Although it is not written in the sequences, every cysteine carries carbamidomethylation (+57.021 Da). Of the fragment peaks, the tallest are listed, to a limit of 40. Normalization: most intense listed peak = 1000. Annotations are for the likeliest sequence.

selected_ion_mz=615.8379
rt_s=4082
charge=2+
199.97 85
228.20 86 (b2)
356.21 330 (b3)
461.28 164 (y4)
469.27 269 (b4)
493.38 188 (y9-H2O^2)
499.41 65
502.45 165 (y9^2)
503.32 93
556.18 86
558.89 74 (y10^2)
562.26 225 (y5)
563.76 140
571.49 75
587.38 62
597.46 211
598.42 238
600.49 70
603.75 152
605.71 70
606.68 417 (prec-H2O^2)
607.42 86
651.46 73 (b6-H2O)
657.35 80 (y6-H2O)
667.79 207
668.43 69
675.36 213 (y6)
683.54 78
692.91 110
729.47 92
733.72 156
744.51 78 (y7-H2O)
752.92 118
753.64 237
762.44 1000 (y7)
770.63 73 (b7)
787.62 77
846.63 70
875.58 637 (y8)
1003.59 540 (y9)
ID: NLQISLTEQGK
P(correct): 99%
Elemental formula: C52H91N15O19; Cleavages seen: 7 of 10; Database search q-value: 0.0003; From protein: HTH-type transcriptional regulator SarZ (sarZ, Q99RP3); Protein positions: 93-103; Protein's organism: Staphylococcus aureus; Neutral mass: 1229.661 Da; Order taken from the database: E8-K11

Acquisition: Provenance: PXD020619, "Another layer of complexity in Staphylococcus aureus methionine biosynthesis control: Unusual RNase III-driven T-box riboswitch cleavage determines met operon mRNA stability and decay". Sample from Staphylococcus aureus subsp. aureus str. Newman. Enzymatic digestion was performed using trypsin. Peptide fragmentation: CID. Expect fragment mass errors of up to 0.5 m/z.